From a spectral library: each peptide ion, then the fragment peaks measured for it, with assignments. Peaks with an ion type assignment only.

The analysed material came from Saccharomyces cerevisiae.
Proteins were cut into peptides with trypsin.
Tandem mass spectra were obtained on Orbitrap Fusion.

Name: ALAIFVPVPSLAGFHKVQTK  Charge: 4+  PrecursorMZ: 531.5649
157.0963 : 4 = int PS-CO / 157.1328 : 34 = a2 / 167.0803 : 6 = int PS-H2O / 169.1325 : 21 = int VP-CO / 173.1280 : 4 = int SL-CO / 185.0910 : 10 = int PS /
185.1276 : 20 = b2 / 197.1284 : 8 = int VP / 201.1212 : 3 = int SL / 248.1600 : 9 = y2 / 256.1653 : 14 = b3 / 261.1585 : 7 = int IF /
280.1640 : 7 = int PSL-H2O / 298.1750 : 7 = int PSL / 332.1966 : 15 = int AIF / 341.2543 : 4 = a4 / 358.2115 : 6 = y3-H2O / 359.1938 : 4 = y3-NH3 /
369.2098 : 5 = int PSLA / 369.2549 : 6 = b4 / 376.2216 : 4 = y3 / 431.2673 : 7 = int AIFV / 438.2507 : 25 = y12(3+) / 472.7668 : 4 = y8(2+) /
475.2885 : 9 = y4 / 488.3218 : 5 = a5 / 508.2882 : 10 = y9(2+) / 516.3158 : 12 = b5 / 564.8288 : 10 = y10(2+) / 603.3837 : 8 = y5 /
608.3463 : 16 = y11(2+) / 615.3845 : 28 = b6 / 647.8685 : 14 = y12-H2O(2+) / 656.8722 : 100 = y12(2+) / 712.4368 : 5 = b7 / 740.4401 : 11 = y6 /
754.9327 : 10 = y14(2+) / 755.4345 : 12 = y14(2+) isotope / 944.5294 : 17 = y8 / 1015.5708 : 15 = y9 / 1215.6775 : 4 = y11 / 1312.7310 : 8 = y12
Match confidence: 0.99